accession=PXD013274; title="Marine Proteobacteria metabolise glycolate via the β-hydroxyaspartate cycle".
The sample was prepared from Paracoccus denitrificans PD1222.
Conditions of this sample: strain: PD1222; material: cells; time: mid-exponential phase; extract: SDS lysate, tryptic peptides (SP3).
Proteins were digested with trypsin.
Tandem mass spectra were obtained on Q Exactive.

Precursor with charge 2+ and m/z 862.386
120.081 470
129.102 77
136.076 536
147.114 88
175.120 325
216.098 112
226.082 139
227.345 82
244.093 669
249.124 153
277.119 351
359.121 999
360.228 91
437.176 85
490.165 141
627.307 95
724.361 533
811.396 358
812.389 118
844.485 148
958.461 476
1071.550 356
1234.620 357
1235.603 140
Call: NEDMYLFSPHDVEK
ID confidence: 99%
Mods: none | Molecular formula: C76H110N18O26S | Matched intensity: 80% | Precursor neutral mass: 1722.757 Da | Stretches of unproven order: N1-E2, H10-E13
Fragment matches: 120.081 -> immonium F, 129.102 -> y1-H2O, 136.076 -> immonium Y, 147.114 -> y1, 216.098 -> a2, 226.082 -> b2-H2O, 244.093 -> b2, 359.121 -> b3, 437.176 -> internal SPHD, 490.165 -> b4, 627.307 -> y5, 724.361 -> y6, 811.396 -> y7, 958.461 -> y8, 1071.550 -> y9, 1234.620 -> y10